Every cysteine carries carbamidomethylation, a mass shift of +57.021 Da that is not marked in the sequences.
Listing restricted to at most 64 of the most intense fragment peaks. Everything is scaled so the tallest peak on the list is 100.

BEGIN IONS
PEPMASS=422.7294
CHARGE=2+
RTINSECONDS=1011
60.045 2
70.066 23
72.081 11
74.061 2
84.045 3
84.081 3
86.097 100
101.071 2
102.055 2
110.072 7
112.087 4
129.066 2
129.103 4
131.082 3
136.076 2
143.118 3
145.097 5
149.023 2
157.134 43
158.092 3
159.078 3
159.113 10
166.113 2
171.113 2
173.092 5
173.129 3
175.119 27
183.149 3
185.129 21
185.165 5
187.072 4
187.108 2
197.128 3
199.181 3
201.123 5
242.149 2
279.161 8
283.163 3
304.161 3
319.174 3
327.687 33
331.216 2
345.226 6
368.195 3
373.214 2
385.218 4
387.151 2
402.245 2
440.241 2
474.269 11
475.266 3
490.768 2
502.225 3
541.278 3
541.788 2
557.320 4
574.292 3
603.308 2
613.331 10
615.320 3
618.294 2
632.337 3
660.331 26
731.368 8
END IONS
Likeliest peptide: LAGEEAVR
Confidence: confident, 99%
PTMs: none | Formula: C35H61N11O13 | Theoretical neutral mass: 843.4450 Da | Matched intensity: 60% | Bond coverage: 6 of 7 | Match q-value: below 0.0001 | Protein: dTDP-4-dehydrorhamnose reductase (FRAAL1230, Q0RRC9) | Location: 144-151 | Organism: Frankia alni
Peaks accounted for: 72.081: Imm-V | 84.045: Imm-E-H2O | 86.097: Imm-L/I | 101.071: int AG-CO | 102.055: Imm-E | 112.087: Imm-R-NH3 | 129.066: int AG | 143.118: int AV-CO | 157.134: a(2) | 158.092: y(1)-NH3 | 159.078: int GE-CO | 171.113: int AV | 175.119: y(1) | 185.129: b(2) | 187.072: int GE | 242.149: b(3) | 345.226: y(3) | 387.151: int AGEE | 474.269: y(4) | 603.308: y(5) | 660.331: y(6) | 731.368: y(7)

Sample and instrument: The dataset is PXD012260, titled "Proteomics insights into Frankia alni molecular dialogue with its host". The material is from Frankia alni ACN14a. Conditions of this sample: strain: ACN14a. The peptides come from proteins digested with trypsin. The instrument in this experiment was Q Exactive.